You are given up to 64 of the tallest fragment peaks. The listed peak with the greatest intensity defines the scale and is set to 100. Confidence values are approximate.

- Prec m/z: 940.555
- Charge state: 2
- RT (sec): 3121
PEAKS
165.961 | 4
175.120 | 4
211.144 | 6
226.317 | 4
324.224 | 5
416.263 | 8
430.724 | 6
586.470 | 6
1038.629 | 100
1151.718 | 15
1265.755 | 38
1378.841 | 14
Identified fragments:
ion	m/z
y1	175.120
int(PL)	211.144
y4	416.263
y10	1038.629
y11	1151.718
y12	1265.755
y13	1378.841
Match: FGSPLLNLPEVAIIALGR
ID confidence: 90%
Modifications: none
Formula: C88H146N22O23
Theoretical neutral mass: 1879.0931 Da
Bonds covered: 6 of 17
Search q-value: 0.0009
Measured neutral mass: 1879.095 Da
Stretches of unproven order: F1-L5, P9-I14, A15-G17

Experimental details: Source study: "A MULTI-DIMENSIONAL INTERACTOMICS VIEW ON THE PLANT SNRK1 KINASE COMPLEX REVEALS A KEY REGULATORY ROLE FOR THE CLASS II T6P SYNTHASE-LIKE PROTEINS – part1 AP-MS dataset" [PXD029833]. The specimen is from Arabidopsis thaliana. enzyme=trypsin.